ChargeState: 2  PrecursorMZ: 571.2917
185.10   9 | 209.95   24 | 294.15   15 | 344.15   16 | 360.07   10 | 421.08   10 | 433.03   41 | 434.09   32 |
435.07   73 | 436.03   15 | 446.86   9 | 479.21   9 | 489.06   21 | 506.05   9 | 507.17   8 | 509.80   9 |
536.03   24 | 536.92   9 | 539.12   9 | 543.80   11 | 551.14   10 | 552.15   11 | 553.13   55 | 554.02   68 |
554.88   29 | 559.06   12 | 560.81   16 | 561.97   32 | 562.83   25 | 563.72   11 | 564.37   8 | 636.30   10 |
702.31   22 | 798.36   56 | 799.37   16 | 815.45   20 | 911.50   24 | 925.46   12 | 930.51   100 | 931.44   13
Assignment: DDIYEVIFK
Probability: 0.98
Mass error: -1.3 ppm; Intensity explained: 19%; Observed mass: 1140.569 Da
Matched peaks: 798.36: y6, 561.97: precursor-H2O^2+, 911.50: y7, 799.37: y6 iso1, 344.15: b3, 294.15: y2, 636.30: b5

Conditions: Cleavage enzyme: trypsin. Fragmented using CID. Fragment masses are of low resolution, good to about 0.5 m/z.